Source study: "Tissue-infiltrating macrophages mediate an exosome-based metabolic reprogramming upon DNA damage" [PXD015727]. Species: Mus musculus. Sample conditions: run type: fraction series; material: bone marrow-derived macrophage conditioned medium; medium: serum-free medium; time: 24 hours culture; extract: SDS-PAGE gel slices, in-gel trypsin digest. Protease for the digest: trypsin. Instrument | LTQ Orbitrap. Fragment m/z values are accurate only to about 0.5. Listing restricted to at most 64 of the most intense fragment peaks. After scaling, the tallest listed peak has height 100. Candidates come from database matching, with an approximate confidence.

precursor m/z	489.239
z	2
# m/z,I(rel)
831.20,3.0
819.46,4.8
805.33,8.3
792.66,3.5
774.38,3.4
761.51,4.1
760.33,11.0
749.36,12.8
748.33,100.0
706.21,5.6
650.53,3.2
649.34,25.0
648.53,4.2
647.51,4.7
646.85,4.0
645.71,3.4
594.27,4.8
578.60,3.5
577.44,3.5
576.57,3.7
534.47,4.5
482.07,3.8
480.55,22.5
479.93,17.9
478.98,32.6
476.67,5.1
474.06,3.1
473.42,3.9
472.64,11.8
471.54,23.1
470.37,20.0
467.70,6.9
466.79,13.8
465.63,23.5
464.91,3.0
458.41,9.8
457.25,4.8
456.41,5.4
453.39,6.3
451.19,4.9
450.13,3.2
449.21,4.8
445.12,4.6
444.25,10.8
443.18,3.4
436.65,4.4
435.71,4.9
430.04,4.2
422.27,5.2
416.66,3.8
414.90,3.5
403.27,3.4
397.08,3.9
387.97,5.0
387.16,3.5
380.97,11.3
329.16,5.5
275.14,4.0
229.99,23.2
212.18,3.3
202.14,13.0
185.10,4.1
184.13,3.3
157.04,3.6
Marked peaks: 649.34 [y6]; 748.33 [y7]; 819.46 [y8]; 229.99 [b2]; 329.16 [b3]; 444.25 [b4]; 831.20 [b8]; 212.18 [b2-H2O]; 202.14 [a2]; 480.55 [precursor-H2O 2+]; 650.53 [y6 iso1]; 749.36 [y7 iso1]
Interpretation: [+57.0215]-TAVDC[+57.0215]GAVK (moderate, 75%)